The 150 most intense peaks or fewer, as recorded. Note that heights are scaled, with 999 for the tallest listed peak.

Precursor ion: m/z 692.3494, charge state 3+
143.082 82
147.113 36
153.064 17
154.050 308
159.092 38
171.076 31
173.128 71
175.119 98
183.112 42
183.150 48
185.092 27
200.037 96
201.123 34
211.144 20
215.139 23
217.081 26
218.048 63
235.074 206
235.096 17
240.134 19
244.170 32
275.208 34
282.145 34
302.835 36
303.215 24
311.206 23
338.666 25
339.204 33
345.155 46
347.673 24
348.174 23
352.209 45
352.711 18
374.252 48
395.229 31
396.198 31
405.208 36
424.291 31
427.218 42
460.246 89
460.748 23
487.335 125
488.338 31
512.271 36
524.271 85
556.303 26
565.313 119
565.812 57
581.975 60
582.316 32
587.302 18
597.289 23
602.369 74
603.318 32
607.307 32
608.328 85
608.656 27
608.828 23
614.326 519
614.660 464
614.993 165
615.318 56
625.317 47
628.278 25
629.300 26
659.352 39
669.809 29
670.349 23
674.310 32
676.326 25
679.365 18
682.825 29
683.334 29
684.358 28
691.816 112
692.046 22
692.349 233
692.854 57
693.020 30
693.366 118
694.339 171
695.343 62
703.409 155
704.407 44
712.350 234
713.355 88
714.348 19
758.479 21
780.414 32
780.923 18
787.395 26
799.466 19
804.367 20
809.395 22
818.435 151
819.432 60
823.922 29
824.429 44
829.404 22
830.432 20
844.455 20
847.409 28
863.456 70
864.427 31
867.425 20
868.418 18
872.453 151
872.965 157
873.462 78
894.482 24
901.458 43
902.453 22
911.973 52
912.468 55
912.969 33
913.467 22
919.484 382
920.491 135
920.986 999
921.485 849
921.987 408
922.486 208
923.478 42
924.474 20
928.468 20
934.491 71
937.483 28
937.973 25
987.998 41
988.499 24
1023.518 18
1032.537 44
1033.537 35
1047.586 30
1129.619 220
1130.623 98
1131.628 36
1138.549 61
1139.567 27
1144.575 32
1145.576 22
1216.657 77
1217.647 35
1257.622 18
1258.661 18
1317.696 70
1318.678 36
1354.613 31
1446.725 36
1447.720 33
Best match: SM[Oxidation]PPSLETSPITDTDLAKR
Confidence in the match: 0.99
Calculated mass: 2074.0252 Da
Mass error: +0.5 ppm
Explained intensity: 70%
Cleavages seen: 16 of 18
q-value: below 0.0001
Measured neutral mass: 2074.026 Da
Labelled peaks: y1 175.119, y2 303.215, y3 374.252, y4 487.335, y4^2+ 244.170, y5 602.369, y6 703.409, y6^2+ 352.209, y7 818.435, y8 919.484, y8^2+ 460.246, y10 1129.619, y10^2+ 565.313, y11 1216.657, y12 1317.696, y12^2+ 659.352, y13 1446.725, y14^2+ 780.414, y15^2+ 823.922, y16^2+ 872.453, y16^3+ 581.975, y17^2+ 920.986, y17^3+ 614.326, b2 235.074, b6 629.300, b12 1257.622, y8-H2O 901.458, y10-H2O^2+ 556.303, y16-H2O^2+ 863.456, y17-H2O^2+ 911.973, b2-CH4SO 171.076, b7-CH4SO 694.339, b11-H2O 1138.549, b13-H2O 1354.613, parent^3+ 692.349, int(SL-CO) 173.128, int(SL-H2O) 183.112, int(PI-CO) 183.150, int(PS) 185.092, int(SL) 201.123, int(PI) 211.144, int(IT) 215.139, int(TD) 217.081, int(PPS) 282.145, int(PPSL) 395.229, int(PSLE) 427.218, int(PPSLE) 524.271, int(PPSLET) 625.317, y6^2+ isotope 352.711, y8^2+ isotope 460.748, y4 isotope 488.338, y10^2+ isotope 565.812, y17^3+ isotope 614.660, y17^3+ 2nd isotope 614.993, b7-CH4SO isotope 695.343, y6 isotope 704.407, y7 isotope 819.432, y15^2+ isotope 824.429, y17-H2O^2+ isotope 912.468, y17-H2O^2+ 2nd isotope 912.969, y17-H2O^2+ 3rd isotope 913.467, y8 isotope 920.491, y17^2+ isotope 921.485, y17^2+ 2nd isotope 921.987, y17^2+ 3rd isotope 922.486, y10 isotope 1130.623, y10 2nd isotope 1131.628, y13 isotope 1447.720

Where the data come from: The sample was sourced from Mus musculus. Sample conditions: strain: NRAS-mutated mouse melanoma cells; material: cultured melanoma cells; medium: HAM F-12 with 10% fetal bovine serum; extract: anti-ARAF immunoprecipitation, on-bead tryptic digest. Digest: trypsin. Instrument: Q Exactive HF-X (fragmentation by HCD).